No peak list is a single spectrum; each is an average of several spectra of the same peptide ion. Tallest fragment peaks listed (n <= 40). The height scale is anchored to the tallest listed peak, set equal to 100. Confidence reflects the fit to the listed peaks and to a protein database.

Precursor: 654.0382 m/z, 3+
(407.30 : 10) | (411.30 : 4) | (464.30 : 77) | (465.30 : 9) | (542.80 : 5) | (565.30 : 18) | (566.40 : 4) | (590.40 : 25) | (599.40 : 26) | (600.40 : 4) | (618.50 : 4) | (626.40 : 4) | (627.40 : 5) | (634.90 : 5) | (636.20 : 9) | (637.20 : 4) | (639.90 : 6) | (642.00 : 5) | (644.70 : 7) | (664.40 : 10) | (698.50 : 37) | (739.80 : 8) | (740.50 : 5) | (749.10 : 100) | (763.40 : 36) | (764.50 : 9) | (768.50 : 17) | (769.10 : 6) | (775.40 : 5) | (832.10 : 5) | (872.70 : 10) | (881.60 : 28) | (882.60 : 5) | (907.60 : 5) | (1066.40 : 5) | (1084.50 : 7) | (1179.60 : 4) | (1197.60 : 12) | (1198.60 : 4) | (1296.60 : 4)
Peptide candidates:
1. VVVLSQLEDTLVVTGPYK (firm)
Matched intensity: 89%
Protein match: Large ribosomal subunit protein eL6 (rpl6, P79071)
Taxon: Schizosaccharomyces pombe
Stretches of unproven order: S5-Q6, L7-T10, P16-Y17
Labelled peaks: 407.30: y3; 464.30: y4; 565.30: y5; 664.40: y6; 763.40: y7; 775.40: y14 2+; 832.10: y15 2+; 881.60: y16 2+; 411.30: b4; 626.40: b6; 1084.50: b10; 542.80: b10 2+; 1197.60: b11; 599.40: b11 2+; 1296.60: b12; 698.50: b13 2+; 749.10: b14 2+; 907.60: b17 2+; 872.70: y16-H2O 2+; 1179.60: b11-H2O; 590.40: b11-H2O 2+; 639.90: b12-H2O 2+; 768.50: b15-H2O 2+; 739.80: b14-H2O 2+ or b7; 465.30: y4 M+1; 566.40: y5 M+1; 764.50: y7 M+1; 1198.60: b11 M+1

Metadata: The sample was obtained from Schizosaccharomyces pombe. Fragmented by CID. Fragment m/z values are accurate only to about 0.5.